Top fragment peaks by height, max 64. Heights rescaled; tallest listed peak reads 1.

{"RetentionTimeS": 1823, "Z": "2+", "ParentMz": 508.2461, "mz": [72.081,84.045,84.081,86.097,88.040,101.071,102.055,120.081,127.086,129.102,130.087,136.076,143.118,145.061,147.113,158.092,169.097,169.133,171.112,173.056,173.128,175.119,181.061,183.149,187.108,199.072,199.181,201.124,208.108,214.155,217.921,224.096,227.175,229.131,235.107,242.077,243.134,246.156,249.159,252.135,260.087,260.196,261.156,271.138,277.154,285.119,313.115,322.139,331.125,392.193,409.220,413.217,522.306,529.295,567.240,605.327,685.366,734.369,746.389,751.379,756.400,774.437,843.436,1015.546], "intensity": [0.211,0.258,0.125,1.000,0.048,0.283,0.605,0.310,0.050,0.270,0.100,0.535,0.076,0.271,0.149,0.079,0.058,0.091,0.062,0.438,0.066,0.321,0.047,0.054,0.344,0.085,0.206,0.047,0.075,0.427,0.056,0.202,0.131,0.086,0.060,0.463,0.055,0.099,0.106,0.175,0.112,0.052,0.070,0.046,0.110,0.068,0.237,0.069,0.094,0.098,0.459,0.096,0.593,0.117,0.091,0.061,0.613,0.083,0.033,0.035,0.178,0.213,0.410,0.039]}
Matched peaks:
  84.045 immonium E-H2O
  86.097 immonium L/I
  102.055 immonium E
  136.076 immonium Y
  145.061 a1
  158.092 y1-NH3
  173.056 b1
  175.119 y1
  229.131 y2-NH3
  235.107 internal-AY
  242.077 b2-H2O
  246.156 y2
  249.159 internal-YL-CO
  260.087 b2
  277.154 internal-YL
  313.115 b3-H2O
  322.139 internal-SAY
  331.125 b3
  392.193 y3-NH3
  409.220 y3
  413.217 y7-H2O++
  522.306 y4
  685.366 y5
  756.400 y6
  843.436 y7
Leading candidate: (carb)-ESAYLYAR (0.90)
Modified residues: carbamylation on the N-terminus
Error: +0.6 ppm
Matched intensity: 61%
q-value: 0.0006
Protein match: Mimecan (Ogn, Q62000)
Species: Mus musculus
Neutral mass: 1014.478 Da
Stretches of unproven order: none

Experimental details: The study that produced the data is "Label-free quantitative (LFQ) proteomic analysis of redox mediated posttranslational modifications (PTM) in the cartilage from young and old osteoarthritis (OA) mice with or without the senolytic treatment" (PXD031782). Organism(s): Mus musculus. Sample conditions: strain: C57BL/6; material: knee joint cartilage; health: osteoarthritis (anterior cruciate ligament transection). Proteolysis was carried out with trypsin. Instrument = Q Exactive HF.